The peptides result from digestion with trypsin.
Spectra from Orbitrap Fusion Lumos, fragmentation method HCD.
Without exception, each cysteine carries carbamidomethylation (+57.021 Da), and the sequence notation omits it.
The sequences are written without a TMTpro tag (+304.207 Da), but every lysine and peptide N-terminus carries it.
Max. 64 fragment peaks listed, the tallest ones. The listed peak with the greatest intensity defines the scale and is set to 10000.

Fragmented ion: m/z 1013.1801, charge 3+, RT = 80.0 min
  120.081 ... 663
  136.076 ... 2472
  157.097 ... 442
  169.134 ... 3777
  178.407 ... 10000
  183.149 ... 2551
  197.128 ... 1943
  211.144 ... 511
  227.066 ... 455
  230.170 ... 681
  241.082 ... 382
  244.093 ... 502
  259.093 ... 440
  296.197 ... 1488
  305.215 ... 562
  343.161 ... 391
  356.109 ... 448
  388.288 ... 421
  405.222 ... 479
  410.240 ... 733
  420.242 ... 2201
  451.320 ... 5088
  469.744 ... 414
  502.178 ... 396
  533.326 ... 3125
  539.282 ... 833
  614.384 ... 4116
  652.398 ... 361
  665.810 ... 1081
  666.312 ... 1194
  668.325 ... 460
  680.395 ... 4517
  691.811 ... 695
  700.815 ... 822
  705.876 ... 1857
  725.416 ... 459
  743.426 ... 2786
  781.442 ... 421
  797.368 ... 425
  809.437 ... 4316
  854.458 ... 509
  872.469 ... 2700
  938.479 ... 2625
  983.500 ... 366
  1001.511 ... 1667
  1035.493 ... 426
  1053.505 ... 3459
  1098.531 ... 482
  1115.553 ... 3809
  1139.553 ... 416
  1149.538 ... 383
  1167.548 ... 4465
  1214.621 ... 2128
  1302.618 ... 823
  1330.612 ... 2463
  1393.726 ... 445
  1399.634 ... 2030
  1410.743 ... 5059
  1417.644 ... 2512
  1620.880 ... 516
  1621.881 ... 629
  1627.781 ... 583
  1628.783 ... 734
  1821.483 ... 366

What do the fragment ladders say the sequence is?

Precursor m/z 1013.1801 at 3+ works out to 3036.518 Da neutral mass.

Take water plus a proton (19.018) as the start and read the y series from the C-terminus:
y1 451.320: +432.302 = K(+304.21)
y2 614.384: +163.064 = Y
y3 743.426: +129.042 = E
y4 872.469: +129.043 = E
y5 1001.511: +129.042 = E
y6 1115.553: +114.042 = N
y7 1214.621: +99.068 = V
y9 1410.743: +196.122 = possibly P + V
y11 1620.880: +210.137 = possibly L/I + P
Going from the last y ion to the whole peptide (MH+): 1416.65 = residues not identified by this step

b series, N-terminal end first, starting from the mass of a proton (1.007):
b1 420.242: +419.235 = D with the terminal +304.21
b2 533.326: +113.084 = L/I
b3 680.395: +147.069 = F
b4 809.437: +129.042 = E
b5 938.479: +129.042 = E
b6 1053.505: +115.026 = D
b7 1167.548: +114.043 = N
b8 1330.612: +163.064 = Y
b9 1417.644: +87.032 = S
b11 1627.781: +210.137 = possibly L/I + P

Reading, N- to C-terminus: DLFEEDNYS[gap 210.137][gap 196.122]VNEEEYK (unresolved stretches are given as masses). L = Leu or Ile.

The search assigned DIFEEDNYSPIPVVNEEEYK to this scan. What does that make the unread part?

Gap 210.137 -> PI (210.137)
Gap 196.122 -> PV (196.121)
The peptide's calculated mass is 3036.510 Da.

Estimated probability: 99%
Explained peaks: 451.32 is y1, 614.38 is y2, 743.43 is y3, 872.47 is y4, 1001.51 is y5, 1115.55 is y6, 1214.62 is y7, 1410.74 is y9, 705.88 is y9(2+), 1620.88 is y11, 854.46 is y12(2+), 420.24 is b1, 533.33 is b2, 680.40 is b3, 809.44 is b4, 938.48 is b5, 1053.51 is b6, 1167.55 is b7, 1330.61 is b8, 1417.64 is b9, 1627.78 is b11, 725.42 is y3-18, 983.50 is y5-18, 1098.53 is y6-17, 1393.73 is y9-17, 1035.49 is b6-18, 1149.54 is b7-18, 1399.63 is b9-18, 652.40 is a3, 781.44 is a4, 1139.55 is a7, 1302.62 is a8, 169.13 is int PV-28, 183.15 is int PI-28, 197.13 is int PV, 211.14 is int PI, 241.08 is int EE-18, 244.09 is int NE, 259.09 is int EE, 296.20 is int PVV, 343.16 is int VNE, 410.24 is int PVVN, 502.18 is int NEEE, 539.28 is int PVVNE, 668.33 is int PVVNEE, 120.08 is F immonium, 136.08 is Y immonium, 305.22 is cleaved tag, 1621.88 is y11 iso1, 1628.78 is b11 iso1